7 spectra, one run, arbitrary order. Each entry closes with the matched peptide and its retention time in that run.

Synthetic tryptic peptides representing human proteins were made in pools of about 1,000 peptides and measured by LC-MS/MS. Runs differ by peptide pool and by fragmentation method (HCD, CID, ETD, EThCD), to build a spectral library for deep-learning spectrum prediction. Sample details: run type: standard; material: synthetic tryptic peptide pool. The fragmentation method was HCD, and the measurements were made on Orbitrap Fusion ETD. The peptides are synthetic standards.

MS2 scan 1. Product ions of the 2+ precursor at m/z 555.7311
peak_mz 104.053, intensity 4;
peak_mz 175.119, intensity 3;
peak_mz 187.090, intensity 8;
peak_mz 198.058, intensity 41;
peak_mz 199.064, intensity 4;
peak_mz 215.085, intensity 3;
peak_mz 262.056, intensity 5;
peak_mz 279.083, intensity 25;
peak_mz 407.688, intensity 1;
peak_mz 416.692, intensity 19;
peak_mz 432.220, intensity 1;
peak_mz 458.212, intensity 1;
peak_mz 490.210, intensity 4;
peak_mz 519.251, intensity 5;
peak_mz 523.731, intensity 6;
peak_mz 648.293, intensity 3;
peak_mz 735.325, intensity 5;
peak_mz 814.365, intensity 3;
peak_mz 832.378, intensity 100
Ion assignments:
104.053 Imm-M
175.119 y1
215.085 b2-CH4SO
279.083 b2
407.688 y8-H2O²⁺
416.692 y8²⁺
432.220 y4
458.212 y9-CH4SO²⁺
490.210 y9²⁺
519.251 y5
523.731 parent-CH4SO²⁺
648.293 y6
735.325 y7
814.365 y8-H2O
832.378 y8
Ranked matches:
* MM(+15.99)PSESGAER | strong
Recorded at 12.7 min

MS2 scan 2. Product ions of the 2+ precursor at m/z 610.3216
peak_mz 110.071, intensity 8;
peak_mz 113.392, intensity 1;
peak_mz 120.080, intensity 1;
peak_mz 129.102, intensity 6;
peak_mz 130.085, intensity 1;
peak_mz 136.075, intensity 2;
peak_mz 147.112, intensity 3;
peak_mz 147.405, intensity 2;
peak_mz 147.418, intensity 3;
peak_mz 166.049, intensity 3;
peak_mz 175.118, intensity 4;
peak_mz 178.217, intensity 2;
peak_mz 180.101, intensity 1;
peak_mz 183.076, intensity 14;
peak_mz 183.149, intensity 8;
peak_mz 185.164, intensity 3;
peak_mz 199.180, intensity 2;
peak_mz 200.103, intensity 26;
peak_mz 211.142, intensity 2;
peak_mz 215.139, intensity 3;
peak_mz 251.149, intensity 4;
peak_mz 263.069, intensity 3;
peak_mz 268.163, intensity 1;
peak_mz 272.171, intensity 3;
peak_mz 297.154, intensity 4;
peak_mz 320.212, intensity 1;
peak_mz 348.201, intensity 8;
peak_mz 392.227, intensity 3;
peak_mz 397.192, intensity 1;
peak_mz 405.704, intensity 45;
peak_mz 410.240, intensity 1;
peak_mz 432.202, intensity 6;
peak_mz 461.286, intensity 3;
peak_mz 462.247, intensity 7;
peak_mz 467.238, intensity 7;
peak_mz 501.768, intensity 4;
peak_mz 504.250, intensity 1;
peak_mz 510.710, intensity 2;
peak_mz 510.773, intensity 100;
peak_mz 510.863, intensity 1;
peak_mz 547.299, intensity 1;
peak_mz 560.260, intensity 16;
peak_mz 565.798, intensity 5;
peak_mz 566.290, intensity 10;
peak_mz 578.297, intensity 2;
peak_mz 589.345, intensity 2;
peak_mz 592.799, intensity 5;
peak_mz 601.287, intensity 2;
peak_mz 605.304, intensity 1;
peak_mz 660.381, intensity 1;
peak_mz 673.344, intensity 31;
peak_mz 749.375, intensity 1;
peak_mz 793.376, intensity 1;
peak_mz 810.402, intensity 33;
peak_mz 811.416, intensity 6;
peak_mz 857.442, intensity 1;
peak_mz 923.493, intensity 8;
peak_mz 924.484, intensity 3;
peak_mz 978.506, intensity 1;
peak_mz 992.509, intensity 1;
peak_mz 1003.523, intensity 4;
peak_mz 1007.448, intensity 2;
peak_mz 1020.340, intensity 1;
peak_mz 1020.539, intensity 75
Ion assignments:
110.071 Imm-H
175.118 y1
183.076 b2-NH3
183.149 int PL-CO
200.103 b2
211.142 int PL
251.149 int LH
272.171 y2
297.154 b3
348.201 int PLH
392.227 b4-H2O
397.192 y6-NH3²⁺
405.704 y6²⁺
410.240 b4
432.202 y3
461.286 int PLHL
462.247 y7²⁺
510.773 y8²⁺
547.299 b5
560.260 y4
566.290 y9-NH3²⁺
589.345 int PLHLQ
660.381 b6
673.344 y5
749.375 int PLHLQC(+57.02)
793.376 y6-NH3
810.402 y6
811.416 y6 M+1
923.493 y7
924.484 y7 M+1
1020.539 y8
Ranked matches:
* AQPLHLQC(+57.02)PR | very strong
Recorded at 21.5 min

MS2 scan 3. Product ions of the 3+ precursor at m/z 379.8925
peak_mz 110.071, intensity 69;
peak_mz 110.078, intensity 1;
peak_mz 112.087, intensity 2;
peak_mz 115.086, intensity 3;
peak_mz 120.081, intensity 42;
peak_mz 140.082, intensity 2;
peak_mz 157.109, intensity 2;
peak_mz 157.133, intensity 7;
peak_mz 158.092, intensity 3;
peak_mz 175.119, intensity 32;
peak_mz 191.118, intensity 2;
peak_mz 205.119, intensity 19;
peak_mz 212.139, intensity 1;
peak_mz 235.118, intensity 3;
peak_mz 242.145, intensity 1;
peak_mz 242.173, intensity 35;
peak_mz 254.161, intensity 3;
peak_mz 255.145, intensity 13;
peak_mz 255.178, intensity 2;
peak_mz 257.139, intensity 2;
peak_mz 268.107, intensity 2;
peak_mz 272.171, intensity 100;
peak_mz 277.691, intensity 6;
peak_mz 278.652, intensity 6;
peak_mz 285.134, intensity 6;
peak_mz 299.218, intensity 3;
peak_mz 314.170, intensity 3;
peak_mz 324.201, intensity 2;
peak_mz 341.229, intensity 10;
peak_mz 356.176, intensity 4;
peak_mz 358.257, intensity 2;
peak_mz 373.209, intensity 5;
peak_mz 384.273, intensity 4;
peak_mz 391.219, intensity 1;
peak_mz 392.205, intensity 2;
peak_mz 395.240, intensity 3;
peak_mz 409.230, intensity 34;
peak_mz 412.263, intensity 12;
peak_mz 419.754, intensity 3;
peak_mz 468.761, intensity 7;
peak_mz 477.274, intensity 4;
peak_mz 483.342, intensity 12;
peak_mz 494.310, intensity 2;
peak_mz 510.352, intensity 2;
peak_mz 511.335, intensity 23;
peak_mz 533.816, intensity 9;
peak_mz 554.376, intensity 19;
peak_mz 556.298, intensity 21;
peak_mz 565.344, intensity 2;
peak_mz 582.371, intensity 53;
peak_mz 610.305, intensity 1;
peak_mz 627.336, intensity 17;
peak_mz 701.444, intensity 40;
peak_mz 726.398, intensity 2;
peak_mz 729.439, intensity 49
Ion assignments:
110.071 Imm-H
112.087 Imm-R-NH3
120.081 Imm-F
157.109 y1-H2O
157.133 a2
158.092 y1-NH3
175.119 y1
205.119 y3²⁺
235.118 int HP
242.145 int AVA
254.161 y2-H2O
255.145 y2-NH3
257.139 int FH-CO
272.171 y2
278.652 y4²⁺
285.134 int FH
314.170 y5²⁺
324.201 b3-NH3
341.229 b3
356.176 int AFH
384.273 a4
391.219 y3-H2O
392.205 y3-NH3
395.240 b4-NH3
409.230 y3
412.263 b4
468.761 y8-NH3²⁺
477.274 y8²⁺
483.342 a5
494.310 b5-NH3
511.335 b5
533.816 y9²⁺
554.376 a6
556.298 y4
565.344 b6-NH3
582.371 b6
610.305 y5-NH3
627.336 y5
701.444 a7
726.398 y6
729.439 b7
Ranked matches:
* ALRAVAFHPR | very strong
Recorded at 20.1 min

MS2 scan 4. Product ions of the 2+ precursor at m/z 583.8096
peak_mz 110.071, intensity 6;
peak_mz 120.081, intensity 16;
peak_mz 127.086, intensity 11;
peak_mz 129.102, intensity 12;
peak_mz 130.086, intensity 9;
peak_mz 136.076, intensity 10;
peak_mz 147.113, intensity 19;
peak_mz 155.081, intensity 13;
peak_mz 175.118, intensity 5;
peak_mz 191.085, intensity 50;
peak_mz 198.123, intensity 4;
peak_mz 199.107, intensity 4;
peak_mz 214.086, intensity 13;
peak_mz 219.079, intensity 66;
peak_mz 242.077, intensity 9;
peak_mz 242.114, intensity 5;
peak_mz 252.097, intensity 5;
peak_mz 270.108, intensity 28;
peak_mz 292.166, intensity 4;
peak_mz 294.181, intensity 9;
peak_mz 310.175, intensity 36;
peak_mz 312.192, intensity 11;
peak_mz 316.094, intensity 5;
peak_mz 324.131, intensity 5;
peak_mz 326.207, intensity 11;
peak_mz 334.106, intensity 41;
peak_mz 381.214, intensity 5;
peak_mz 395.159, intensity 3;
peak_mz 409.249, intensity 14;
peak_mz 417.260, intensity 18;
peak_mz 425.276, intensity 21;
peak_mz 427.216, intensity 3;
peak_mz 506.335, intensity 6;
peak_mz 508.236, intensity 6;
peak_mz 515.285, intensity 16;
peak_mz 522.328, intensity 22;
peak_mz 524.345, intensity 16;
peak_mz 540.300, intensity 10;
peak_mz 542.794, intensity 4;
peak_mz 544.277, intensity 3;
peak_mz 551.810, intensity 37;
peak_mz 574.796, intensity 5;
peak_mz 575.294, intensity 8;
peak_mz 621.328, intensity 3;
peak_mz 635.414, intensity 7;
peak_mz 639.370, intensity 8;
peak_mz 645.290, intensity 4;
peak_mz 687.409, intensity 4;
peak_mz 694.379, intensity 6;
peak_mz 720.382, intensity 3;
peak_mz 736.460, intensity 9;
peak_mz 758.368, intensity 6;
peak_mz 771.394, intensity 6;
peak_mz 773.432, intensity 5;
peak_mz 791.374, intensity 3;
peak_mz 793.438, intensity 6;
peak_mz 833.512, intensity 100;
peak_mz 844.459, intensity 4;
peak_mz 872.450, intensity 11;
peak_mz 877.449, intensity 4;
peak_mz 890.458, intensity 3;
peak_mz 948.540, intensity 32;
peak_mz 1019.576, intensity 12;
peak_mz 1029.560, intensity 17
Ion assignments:
129.102 y1-H2O
130.086 y1-NH3
136.076 Imm-Y
147.113 y1
155.081 b2-CH4SO
191.085 a2
199.107 int PT
219.079 b2
270.108 b3-CH4SO
292.166 y2-H2O
294.181 int PTI-H2O
310.175 y2
312.192 int PTI
316.094 b3-H2O
334.106 b3
417.260 y7²⁺
425.276 int PTIL
427.216 int DPTI
522.328 y4
524.345 int PTILV
551.810 parent-CH4SO²⁺
575.294 parent-NH3²⁺
635.414 y5
645.290 b6
687.409 int PTILVY
694.379 b7-CH4SO
736.460 y6
758.368 b7
793.438 b8-CH4SO
833.512 y7
948.540 y8
1019.576 y9
Ranked matches:
* M(+15.99)ADPTILVYK | very strong
Recorded at 33.8 min

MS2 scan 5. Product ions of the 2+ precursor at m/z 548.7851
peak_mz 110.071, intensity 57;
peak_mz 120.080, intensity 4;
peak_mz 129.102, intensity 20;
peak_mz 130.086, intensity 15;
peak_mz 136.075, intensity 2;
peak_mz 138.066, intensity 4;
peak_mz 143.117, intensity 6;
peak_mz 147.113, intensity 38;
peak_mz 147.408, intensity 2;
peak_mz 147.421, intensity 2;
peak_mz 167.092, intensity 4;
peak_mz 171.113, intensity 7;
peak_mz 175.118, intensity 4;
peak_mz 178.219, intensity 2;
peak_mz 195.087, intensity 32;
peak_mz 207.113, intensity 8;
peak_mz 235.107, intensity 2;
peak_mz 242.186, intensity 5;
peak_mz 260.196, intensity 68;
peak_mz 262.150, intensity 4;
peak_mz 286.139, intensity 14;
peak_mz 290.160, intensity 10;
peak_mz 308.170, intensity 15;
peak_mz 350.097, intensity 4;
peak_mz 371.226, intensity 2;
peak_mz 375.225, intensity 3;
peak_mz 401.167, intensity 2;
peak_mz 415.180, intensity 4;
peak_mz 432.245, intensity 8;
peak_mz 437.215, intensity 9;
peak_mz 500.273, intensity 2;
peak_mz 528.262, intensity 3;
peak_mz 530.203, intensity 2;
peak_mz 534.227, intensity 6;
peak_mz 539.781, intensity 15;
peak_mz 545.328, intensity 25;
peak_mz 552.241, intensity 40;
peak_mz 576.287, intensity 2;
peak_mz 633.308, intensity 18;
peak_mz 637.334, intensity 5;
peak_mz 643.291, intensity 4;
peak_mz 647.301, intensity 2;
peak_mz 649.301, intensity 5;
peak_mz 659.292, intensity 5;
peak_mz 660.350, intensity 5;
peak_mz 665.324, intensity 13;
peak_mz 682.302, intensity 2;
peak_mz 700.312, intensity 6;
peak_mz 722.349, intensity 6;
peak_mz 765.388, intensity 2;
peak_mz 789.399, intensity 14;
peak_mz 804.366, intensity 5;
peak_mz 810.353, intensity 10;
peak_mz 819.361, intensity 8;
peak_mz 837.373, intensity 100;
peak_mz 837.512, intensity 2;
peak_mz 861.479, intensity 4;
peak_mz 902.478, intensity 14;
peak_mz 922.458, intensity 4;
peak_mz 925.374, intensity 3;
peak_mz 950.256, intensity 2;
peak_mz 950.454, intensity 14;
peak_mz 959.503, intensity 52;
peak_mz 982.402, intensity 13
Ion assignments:
110.071 Imm-H
129.102 y1-H2O
130.086 y1-NH3
143.117 int GI-CO
147.113 y1
167.092 a2
171.113 int GI
195.087 b2
242.186 y2-H2O
260.196 y2
286.139 int DIG
290.160 b3-H2O
308.170 b3
375.225 y3
401.167 int DIGD
415.180 int GIED
432.245 y4
437.215 b4
534.227 b5-H2O
539.781 parent-H2O²⁺
545.328 y5
552.241 b5
637.334 a6
660.350 y6
665.324 b6
722.349 b7
789.399 y7
819.361 b8-H2O
837.373 b8
902.478 y8
922.458 a9
950.454 b9
959.503 y9
Ranked matches:
* HGIEDIGDIK | very strong
Recorded at 28.3 min

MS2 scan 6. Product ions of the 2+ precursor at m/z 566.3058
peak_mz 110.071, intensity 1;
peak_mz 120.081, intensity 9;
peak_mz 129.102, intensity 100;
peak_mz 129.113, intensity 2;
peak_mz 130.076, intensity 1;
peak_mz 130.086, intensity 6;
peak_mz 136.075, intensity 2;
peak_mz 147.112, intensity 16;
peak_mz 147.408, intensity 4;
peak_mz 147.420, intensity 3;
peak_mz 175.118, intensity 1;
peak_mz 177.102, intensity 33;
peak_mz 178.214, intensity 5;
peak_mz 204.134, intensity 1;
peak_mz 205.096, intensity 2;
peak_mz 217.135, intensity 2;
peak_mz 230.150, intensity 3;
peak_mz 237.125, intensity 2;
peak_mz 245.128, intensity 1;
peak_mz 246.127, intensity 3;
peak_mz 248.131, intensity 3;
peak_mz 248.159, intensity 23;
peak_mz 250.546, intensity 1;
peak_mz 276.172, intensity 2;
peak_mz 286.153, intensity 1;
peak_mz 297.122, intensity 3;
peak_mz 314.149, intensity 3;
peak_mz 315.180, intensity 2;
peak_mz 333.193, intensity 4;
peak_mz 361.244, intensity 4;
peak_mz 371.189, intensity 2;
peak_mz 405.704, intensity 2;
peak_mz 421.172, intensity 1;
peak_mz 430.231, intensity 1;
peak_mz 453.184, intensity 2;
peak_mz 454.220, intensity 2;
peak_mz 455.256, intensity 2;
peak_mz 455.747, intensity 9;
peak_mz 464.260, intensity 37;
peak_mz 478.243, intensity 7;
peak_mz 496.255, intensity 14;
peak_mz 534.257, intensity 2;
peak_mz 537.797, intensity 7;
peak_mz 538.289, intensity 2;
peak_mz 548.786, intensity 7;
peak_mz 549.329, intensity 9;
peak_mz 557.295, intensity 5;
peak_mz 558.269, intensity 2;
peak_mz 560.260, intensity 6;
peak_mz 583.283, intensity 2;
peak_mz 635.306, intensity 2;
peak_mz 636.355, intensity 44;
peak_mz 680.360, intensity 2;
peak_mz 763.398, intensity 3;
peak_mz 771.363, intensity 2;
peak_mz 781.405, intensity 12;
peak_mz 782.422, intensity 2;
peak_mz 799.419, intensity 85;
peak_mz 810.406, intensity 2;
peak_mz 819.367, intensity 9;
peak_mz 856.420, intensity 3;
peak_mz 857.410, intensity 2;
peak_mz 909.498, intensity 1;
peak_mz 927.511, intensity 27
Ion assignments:
120.081 Imm-F
129.102 y1-H2O
130.086 y1-NH3
136.075 Imm-Y
147.112 y1
177.102 a2
205.096 b2
230.150 y2-H2O
248.159 y2
276.172 int FK
315.180 b3-H2O
333.193 b3
361.244 y3
455.256 y8-H2O²⁺
455.747 y8-NH3²⁺
464.260 y8²⁺
478.243 b4-H2O
496.255 b4
537.797 y9²⁺
549.329 y5
557.295 parent-H2O²⁺
583.283 b5
636.355 y6
771.363 b7
781.405 y7-H2O
799.419 y7
909.498 y8-H2O
927.511 y8
Ranked matches:
* GFKYSSTLTK | very strong
Recorded at 21.5 min

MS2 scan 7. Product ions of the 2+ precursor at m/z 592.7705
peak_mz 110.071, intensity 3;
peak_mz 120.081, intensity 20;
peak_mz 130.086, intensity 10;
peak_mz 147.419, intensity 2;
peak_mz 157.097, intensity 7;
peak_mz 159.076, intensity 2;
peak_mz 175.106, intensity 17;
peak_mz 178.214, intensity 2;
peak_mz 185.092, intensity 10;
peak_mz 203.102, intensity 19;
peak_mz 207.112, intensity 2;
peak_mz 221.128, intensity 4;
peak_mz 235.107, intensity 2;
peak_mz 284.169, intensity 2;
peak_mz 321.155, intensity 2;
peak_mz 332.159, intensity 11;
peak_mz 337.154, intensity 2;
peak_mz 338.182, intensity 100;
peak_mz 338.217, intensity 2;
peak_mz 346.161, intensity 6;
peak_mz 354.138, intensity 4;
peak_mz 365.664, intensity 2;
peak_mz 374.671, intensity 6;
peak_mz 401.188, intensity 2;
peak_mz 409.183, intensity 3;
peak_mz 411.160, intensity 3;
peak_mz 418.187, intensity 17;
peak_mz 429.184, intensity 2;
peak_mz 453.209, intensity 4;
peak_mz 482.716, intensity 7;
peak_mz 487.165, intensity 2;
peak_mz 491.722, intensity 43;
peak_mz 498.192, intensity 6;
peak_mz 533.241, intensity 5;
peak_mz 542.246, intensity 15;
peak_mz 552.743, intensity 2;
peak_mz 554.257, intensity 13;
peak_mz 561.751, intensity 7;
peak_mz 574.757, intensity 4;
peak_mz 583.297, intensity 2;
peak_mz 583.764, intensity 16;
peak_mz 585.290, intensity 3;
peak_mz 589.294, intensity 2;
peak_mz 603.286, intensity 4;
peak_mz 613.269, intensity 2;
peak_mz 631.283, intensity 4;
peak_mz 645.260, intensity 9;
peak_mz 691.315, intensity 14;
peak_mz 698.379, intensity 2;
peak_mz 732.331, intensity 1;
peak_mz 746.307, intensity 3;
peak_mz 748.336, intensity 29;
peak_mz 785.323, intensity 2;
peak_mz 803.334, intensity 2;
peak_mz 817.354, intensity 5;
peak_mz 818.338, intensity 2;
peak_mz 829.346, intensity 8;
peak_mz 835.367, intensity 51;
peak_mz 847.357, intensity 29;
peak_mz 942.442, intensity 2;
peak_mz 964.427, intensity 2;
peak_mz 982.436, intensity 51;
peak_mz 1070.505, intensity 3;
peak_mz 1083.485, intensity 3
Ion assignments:
110.071 Imm-H
120.081 Imm-F
175.106 a2
185.092 b2-H2O
203.102 b2
207.112 int FS-CO
235.107 int FS
321.155 y2-NH3
332.159 b3-H2O
337.154 y5-H2O²⁺
338.182 y2
346.161 y5²⁺
354.138 int HTD
365.664 y6-H2O²⁺
374.671 y6²⁺
409.183 y7-H2O²⁺
411.160 int GHTD
418.187 y7²⁺
429.184 int FSGH
453.209 y3
482.716 y8-H2O²⁺
491.722 y8²⁺
533.241 y9-H2O²⁺
542.246 y9²⁺
554.257 y4
583.764 parent-H2O²⁺
603.286 a6
613.269 b6-H2O
631.283 b6
691.315 y5
732.331 b7
748.336 y6
817.354 y7-H2O
818.338 y7-NH3
829.346 b8-H2O
835.367 y7
847.357 b8
964.427 y8-H2O
982.436 y8
1083.485 y9
Ranked matches:
* TTFSGHTDYR | very strong
Recorded at 16.5 min